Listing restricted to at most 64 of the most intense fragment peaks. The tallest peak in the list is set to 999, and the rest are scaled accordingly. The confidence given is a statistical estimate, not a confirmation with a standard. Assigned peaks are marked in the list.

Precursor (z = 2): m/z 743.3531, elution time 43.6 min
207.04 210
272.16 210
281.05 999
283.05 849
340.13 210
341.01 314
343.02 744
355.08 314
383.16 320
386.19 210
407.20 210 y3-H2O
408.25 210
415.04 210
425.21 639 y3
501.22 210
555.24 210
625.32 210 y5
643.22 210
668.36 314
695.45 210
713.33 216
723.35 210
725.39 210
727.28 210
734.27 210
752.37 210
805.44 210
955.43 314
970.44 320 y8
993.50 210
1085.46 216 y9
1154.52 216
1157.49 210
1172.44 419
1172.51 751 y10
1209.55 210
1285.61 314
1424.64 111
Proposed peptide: VTLSDDTEISYDK
Match confidence: 90%
Modified residues: none
Calculated monoisotopic mass: 1484.6882 Da
Precursor mass error: +2.3 ppm
Matched intensity: 20%
Backbone bonds with an ion: 5 of 12
Protein match: Apoptosis-inducing factor 1, mitochondrial (aifm1, A0A8C7WGR4)
Protein positions: 390-402

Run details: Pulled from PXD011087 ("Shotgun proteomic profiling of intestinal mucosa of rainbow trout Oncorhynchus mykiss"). The sample under study is from Oncorhynchus mykiss. Sample details: material: posterior intestinal mucosa; treatment: Yersinia ruckeri biotype 1 (CSF007-82) bath exposure; time: 3 days post exposure; extract: FASP tryptic digest. For digestion, trypsin was used. Data acquired on TripleTOF 5600.